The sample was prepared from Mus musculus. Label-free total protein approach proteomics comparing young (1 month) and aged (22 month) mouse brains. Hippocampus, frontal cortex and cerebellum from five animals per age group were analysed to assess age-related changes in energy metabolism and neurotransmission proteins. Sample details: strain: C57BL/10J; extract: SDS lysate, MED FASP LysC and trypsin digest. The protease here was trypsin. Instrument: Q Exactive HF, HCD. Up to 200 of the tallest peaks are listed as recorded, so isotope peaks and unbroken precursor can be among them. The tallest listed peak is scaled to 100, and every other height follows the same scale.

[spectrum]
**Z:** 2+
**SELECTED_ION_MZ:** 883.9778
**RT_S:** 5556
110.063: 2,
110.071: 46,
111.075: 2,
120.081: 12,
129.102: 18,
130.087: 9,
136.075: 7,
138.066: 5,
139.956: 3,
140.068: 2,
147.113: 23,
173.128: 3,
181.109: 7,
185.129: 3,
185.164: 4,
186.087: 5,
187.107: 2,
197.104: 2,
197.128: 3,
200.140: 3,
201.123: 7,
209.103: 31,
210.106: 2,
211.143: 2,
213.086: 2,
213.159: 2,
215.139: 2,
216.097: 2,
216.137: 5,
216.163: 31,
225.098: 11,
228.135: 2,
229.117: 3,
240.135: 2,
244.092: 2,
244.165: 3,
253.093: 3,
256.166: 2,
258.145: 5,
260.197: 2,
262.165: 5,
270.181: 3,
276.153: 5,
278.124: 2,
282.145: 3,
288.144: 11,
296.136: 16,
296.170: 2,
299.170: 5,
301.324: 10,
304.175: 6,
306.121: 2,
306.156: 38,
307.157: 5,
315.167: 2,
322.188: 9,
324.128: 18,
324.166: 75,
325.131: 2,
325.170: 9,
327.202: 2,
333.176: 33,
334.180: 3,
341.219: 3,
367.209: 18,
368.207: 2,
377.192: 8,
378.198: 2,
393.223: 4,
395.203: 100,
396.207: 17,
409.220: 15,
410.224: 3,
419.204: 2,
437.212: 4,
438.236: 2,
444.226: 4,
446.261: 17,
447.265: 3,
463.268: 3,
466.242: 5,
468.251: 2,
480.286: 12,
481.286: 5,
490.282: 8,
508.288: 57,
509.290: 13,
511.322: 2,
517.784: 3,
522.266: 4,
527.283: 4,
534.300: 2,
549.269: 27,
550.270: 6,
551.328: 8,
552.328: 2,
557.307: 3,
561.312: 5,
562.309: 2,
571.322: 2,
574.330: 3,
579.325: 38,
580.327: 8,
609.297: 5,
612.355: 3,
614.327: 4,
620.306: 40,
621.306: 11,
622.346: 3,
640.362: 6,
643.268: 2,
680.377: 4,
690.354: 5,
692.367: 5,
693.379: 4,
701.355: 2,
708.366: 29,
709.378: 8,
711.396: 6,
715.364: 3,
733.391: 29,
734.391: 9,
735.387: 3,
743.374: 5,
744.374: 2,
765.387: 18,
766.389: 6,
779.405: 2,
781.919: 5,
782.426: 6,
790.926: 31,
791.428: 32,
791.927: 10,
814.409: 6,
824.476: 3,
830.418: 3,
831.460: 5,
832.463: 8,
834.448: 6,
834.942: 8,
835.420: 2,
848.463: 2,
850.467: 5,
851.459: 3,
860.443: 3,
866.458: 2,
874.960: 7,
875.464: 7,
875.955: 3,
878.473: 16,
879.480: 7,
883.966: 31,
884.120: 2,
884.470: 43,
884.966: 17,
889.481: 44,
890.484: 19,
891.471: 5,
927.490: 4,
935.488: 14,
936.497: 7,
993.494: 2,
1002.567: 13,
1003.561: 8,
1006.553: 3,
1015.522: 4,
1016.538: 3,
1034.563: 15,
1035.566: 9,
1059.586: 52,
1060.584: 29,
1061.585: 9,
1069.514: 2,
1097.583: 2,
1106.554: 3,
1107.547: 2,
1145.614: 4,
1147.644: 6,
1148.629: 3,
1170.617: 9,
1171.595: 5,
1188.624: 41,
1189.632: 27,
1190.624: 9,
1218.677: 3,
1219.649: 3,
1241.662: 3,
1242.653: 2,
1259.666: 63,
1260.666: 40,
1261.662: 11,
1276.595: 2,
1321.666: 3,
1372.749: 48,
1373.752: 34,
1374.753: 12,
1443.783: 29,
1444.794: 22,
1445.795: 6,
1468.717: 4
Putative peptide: VSHALAEGLGVIACIGEK
Chance of being right: 99%
Modified residues: none
Chemical formula: C77H131N21O24S
Theoretical neutral mass: 1765.9397 Da
Matched intensity: 75%
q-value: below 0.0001
Species: Mus musculus
Assigned peaks: 147.113 y1; 276.153 y2; 333.176 y3; 446.261 y4; 549.269 y5; 620.306 y6; 733.391 y7; 832.463 y8; 889.481 y9; 1002.567 y10; 1059.586 y11; 1188.624 y12; 1259.666 y13; 1372.749 y14; 1443.783 y15; 790.926 y16(2+); 834.448 y17(2+); 187.107 b2; 324.166 b3; 395.203 b4; 508.288 b5; 579.325 b6; 708.366 b7; 765.387 b8; 878.473 b9; 935.488 b10; 468.251 b10(2+); 1034.563 b11; 517.784 b11(2+); 1147.644 b12; 574.330 b12(2+); 1218.677 b13; 129.102 y1-18; 130.087 y1-17; 258.145 y2-18; 315.167 y3-18; 1170.617 y12-18; 1171.595 y12-17; 1241.662 y13-18; 781.919 y16-18(2+); 306.156 b3-18; 377.192 b4-18; 561.312 b6-18; 690.354 b7-18; 296.170 a3; 367.209 a4; 551.328 a6; 680.377 a7; 181.109 HA-28 internal; 185.129 AL internal; 185.164 VI-28 internal; 197.104 SH-28 internal; 209.103 HA internal; 213.159 VI internal; 225.098 SH internal; 228.135 GLG internal; 256.166 ALA internal; 270.181 LGV internal; 278.124 SHA-18 internal; 296.136 SHA internal; 322.188 HAL internal; 327.202 GLGV internal; 341.219 GVIA internal; 393.223 HALA internal; 409.220 SHAL internal; 110.071 Imm-H; 111.075 Imm-H M+1; 210.106 HA internal M+1; 307.157 b3-18 M+1; 325.170 b3 M+1; 334.180 y3 M+1; 378.198 b4-18 M+1; 396.207 b4 M+1; 410.224 SHAL internal M+1; 447.265 y4 M+1; 509.290 b5 M+1; 550.270 y5 M+1; 552.328 a6 M+1; 580.327 b6 M+1; 621.306 y6 M+1; 734.391 y7 M+1; 766.389 b8 M+1; 782.426 y16-18(2+) M+1; 791.428 y16(2+) M+1; 791.927 y16(2+) M+2; 834.942 y17(2+) M+1; 879.480 b9 M+1; 890.484 y9 M+1; 936.497 b10 M+1; 1035.566 b11 M+1; 1060.584 y11 M+1; 1061.585 y11 M+2; 1189.632 y12 M+1; 1260.666 y13 M+1; 1261.662 y13 M+2; 1373.752 y14 M+1; 1374.753 y14 M+2; 1444.794 y15 M+1; 1445.795 y15 M+2